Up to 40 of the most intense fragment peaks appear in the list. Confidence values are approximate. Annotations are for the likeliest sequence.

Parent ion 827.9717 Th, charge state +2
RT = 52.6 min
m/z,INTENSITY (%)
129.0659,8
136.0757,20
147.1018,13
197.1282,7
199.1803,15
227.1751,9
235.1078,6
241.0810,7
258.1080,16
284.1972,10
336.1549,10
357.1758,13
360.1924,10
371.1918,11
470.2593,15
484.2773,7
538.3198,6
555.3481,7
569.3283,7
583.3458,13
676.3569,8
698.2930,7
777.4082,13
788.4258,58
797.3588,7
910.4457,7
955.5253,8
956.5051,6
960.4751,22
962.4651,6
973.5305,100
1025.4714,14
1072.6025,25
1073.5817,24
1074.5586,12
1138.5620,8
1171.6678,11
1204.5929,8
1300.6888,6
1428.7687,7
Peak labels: int. GA (129.0659), int. VP (197.1282), a2 (199.1803), b2 (227.1751), int. GAE (258.1080), b3 (284.1972), int. GAEV (357.1758), int. LGAE (371.1918), b5 (484.2773), a6 (555.3481), b6 (583.3458), y7 (676.3569), y8 (777.4082), y10-H2O (955.5253), y10-NH3 (956.5051), y10 (973.5305), y11 (1072.6025), y12 (1171.6678), y15 (1428.7687)
What it could be:
1. LLGAEVVPVTSGNGTLK (very strong, 99%)
Mods: none
Calculated monoisotopic mass: 1653.9301 Da
Matched intensity: 52%
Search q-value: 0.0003
Source protein: Tryptophan synthase beta chain (trpB, A2RH53)
Residues: 154-170
Taxon: Bacillus amyloliquefaciens

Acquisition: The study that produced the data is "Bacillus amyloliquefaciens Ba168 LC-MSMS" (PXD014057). The origin of the sample is Bacillus amyloliquefaciens. Enzyme: trypsin. Data were collected on Q Exactive.